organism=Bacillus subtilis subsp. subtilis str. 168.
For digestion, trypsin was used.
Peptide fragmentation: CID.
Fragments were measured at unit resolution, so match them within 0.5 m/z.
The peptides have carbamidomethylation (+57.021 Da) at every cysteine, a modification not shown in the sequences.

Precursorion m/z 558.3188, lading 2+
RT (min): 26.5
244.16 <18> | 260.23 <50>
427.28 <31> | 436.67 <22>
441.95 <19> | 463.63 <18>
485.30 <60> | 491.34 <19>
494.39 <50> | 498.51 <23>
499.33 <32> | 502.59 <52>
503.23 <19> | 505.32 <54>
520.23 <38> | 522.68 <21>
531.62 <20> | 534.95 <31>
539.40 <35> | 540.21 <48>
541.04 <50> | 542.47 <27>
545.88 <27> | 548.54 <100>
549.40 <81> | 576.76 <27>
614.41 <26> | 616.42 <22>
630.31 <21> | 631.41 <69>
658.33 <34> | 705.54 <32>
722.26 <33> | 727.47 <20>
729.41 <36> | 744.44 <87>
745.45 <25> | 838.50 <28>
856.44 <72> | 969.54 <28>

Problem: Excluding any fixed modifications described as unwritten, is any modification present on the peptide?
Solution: Nope.

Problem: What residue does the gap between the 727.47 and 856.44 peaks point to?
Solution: The separation is 128.97, consistent with glutamate (E) at residue mass 129.04.

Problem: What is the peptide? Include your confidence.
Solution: GADKIELELK
Certainty: firm, 99%

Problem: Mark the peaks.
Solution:
mz,ion
244.16,b3
260.23,y2
485.30,b5
494.39,y8++
614.41,b6 or y5-NH3
631.41,y5
727.47,b7
744.44,y6
745.45,y6 M+1
838.50,b8-H2O
856.44,b8
969.54,b9

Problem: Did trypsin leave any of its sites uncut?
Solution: Cleavage was missed after K4, for a total of 1.

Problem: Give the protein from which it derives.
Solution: Uncharacterized membrane protein YmfM (ymfM, O31771), residues 197 to 206; the same sequence is also encoded elsewhere (other genes: 1).